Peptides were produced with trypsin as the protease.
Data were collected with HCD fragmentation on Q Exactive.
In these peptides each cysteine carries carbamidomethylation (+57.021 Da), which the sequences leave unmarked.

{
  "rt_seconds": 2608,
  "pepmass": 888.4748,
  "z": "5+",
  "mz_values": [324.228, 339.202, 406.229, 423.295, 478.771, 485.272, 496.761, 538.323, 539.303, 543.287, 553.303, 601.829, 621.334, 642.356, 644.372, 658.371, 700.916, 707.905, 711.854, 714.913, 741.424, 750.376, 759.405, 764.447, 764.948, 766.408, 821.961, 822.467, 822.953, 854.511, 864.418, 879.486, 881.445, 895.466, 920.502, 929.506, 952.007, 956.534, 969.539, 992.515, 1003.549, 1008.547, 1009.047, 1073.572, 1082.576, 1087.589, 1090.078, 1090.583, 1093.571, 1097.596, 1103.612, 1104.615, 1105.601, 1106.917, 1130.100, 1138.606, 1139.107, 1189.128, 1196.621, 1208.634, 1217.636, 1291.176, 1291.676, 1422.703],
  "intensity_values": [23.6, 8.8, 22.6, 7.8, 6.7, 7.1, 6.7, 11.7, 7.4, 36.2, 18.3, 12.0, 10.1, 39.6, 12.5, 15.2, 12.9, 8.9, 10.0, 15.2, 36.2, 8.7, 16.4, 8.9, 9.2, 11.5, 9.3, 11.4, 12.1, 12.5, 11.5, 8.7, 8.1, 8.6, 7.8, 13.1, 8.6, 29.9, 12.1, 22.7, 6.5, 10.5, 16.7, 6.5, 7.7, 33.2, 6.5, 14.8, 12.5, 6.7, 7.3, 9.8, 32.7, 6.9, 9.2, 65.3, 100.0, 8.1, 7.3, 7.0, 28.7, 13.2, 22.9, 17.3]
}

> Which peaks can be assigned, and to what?
IPL internal: 324.228
y4: 406.229
PLIV internal: 423.295
y9²⁺: 485.272
b9²⁺: 496.761
PLIVD internal: 538.323
y5: 543.287
b10²⁺: 553.303
b11²⁺: 601.829
b6: 621.334
y6: 642.356
b12²⁺: 658.371
b13²⁺: 714.913
y7: 741.424
b7: 750.376
y20³⁺: 759.405
b14²⁺: 764.447
b14²⁺+i: 764.948
b15²⁺: 821.961
b15²⁺+i: 822.467
y8: 854.511
b8: 864.418
y16²⁺: 895.466
b17-H2O²⁺: 920.502
b17²⁺: 929.506
y17²⁺: 952.007
y9: 969.539
b9: 992.515
y18²⁺: 1008.547
y18²⁺+i: 1009.047
b10-H2O: 1087.589
y19²⁺: 1090.078
y19²⁺+i: 1090.583
y11: 1097.596
b10: 1105.601
y20-NH3²⁺: 1130.100
y20²⁺: 1138.606
y20²⁺+i: 1139.107
y21²⁺: 1189.128
y22-H2O²⁺: 1208.634
y22²⁺: 1217.636
y23²⁺: 1291.176
y23²⁺+i: 1291.676

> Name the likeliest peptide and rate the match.
VAEIAHENKIPLIVDNTFGTPYLIRPFEYGADIVVHSATK (secure)

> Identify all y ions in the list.
y4, y5, y6, y7, y8, y9, y11, y16, y17, y18, y19, y20, y21, y22 and y23.

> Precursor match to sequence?
Referenced to the computed m/z of 888.4747, the error is +0.1 ppm.

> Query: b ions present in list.
b6, b7, b8, b9, b10, b11, b12, b13, b14, b15 and b17.